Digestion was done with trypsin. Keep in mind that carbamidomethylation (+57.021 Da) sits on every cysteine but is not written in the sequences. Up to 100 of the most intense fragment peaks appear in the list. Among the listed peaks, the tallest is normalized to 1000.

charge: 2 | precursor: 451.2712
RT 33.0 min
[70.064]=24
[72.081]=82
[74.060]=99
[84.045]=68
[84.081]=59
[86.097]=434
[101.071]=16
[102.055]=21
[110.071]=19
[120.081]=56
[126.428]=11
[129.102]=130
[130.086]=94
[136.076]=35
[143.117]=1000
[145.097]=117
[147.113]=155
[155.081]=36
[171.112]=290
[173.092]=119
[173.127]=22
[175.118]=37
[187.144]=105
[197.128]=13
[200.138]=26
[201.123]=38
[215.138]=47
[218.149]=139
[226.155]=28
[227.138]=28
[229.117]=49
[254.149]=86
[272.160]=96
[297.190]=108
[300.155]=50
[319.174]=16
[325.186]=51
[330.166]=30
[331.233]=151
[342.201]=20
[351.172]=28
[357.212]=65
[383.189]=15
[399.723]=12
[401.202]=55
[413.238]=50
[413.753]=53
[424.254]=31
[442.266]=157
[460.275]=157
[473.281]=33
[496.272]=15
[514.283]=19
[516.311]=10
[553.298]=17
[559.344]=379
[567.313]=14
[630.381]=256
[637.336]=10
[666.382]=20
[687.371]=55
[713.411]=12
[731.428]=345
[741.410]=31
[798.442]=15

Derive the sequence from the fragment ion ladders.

From precursor m/z 451.2712 and charge 2+, the neutral mass comes to 900.528 Da.

y ladder (C-terminus first), start = water + proton (19.018):
y1 147.113: +128.095 = K
y2 218.149: +71.036 = A
y3 331.233: +113.084 = L/I
y4 460.275: +129.042 = E
y5 559.344: +99.069 = V
y6 630.381: +71.037 = A
y7 731.428: +101.047 = T
From the end of the y ladder to the whole peptide (MH+): 170.11 = a gap (could be A + V, or G + L/I, in either order)

b ions read from the N-terminal end; the starting point is a proton (1.007):
b2 171.112: +170.105 = a gap (could be A + V, or G + L/I, in either order)
b3 272.160: +101.048 = T
b5 442.266: +170.106 = a gap (could be A + V, or G + L/I, in either order)

These steps get as far as {170.105}TAVELAK, leaving the gaps open. Read L as L or I.

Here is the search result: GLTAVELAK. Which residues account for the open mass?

Gap 170.105 -> GL (170.106)
Its calculated mass is 900.528 Da, and the precursor gives 900.528.

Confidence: 0.99
Fragment ions: V immonium 72.081, T immonium 74.060, E-H2O immonium 84.045, K-NH3 immonium 84.081, L/I immonium 86.097, E immonium 102.055, y1-H2O 129.102, y1-NH3 130.086, a2 143.117, int TA-CO 145.097, y1 147.113, int TA-H2O 155.081, b2 171.112, int TA 173.092, int LT-CO 187.144, int LT-H2O 197.128, y2-H2O 200.138, y2-NH3 201.123, int LT 215.138, y2 218.149, int VE 229.117, b3-H2O 254.149, b3 272.160, int AVE 300.155, b4-H2O 325.186, y3 331.233, int VEL 342.201, y7-H2O²⁺ 357.212, int TAVE 401.202, int AVEL 413.238, y8-H2O²⁺ 413.753, b5-H2O 424.254, b5 442.266, y4 460.275, b6-H2O 553.298, y5 559.344, y6 630.381, b7-H2O 666.382, y7-H2O 713.411, y7 731.428